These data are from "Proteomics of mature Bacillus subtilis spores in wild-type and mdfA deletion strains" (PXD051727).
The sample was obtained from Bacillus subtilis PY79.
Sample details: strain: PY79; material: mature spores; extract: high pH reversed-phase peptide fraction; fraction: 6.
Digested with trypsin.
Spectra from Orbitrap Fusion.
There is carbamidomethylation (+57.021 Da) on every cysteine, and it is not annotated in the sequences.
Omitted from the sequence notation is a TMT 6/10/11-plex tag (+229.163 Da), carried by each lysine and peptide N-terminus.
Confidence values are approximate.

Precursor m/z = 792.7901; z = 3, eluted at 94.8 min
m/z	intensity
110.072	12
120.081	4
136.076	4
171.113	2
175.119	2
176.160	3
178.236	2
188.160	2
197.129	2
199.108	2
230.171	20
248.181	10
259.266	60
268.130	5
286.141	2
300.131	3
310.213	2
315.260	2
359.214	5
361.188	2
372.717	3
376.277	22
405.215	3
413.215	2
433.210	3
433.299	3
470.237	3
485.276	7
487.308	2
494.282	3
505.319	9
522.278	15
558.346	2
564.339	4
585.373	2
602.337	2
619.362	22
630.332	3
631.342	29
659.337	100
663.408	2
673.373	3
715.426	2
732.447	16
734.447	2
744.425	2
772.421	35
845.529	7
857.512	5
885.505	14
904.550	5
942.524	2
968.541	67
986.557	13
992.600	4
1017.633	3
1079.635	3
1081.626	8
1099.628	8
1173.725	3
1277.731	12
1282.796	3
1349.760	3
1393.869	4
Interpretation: EYHIITIPTSFLLNEK
Match probability: 0.99
PTMs: only the fixed ones | Elemental formula: C106[13C]8H180N22[15N]2O30 | Error: -0.9 ppm | Intensity explained: 76% | Bonds covered: 14 of 15 | From protein: Sporulation thiol-disulfide oxidoreductase A (stoA, O31687) | Location: 128-143 | Precursor neutral mass: 2375.348 Da | Stretches of unproven order: P8-T9
Assignments:
mz,ion
659.34,b3
968.54,b6-18
772.42,b4
631.34,a3
376.28,y1
619.36,y3
230.17,tag ion
732.45,y4
522.28,b2
885.51,b5
986.56,b6
110.07,H immonium
1277.73,y9
505.32,y2
1099.63,b7
1081.63,b7-18
845.53,y5
857.51,a5
268.13,int(PTS-18)
359.21,b1
136.08,Y immonium
120.08,F immonium
992.60,y6
1079.64,y7
433.21,int(PTSF)
494.28,a2
171.11,int(PT-28)
199.11,int(PT)
744.43,a4
715.43,y4-17
487.31,y2-18
286.14,int(PTS)
602.34,y3-17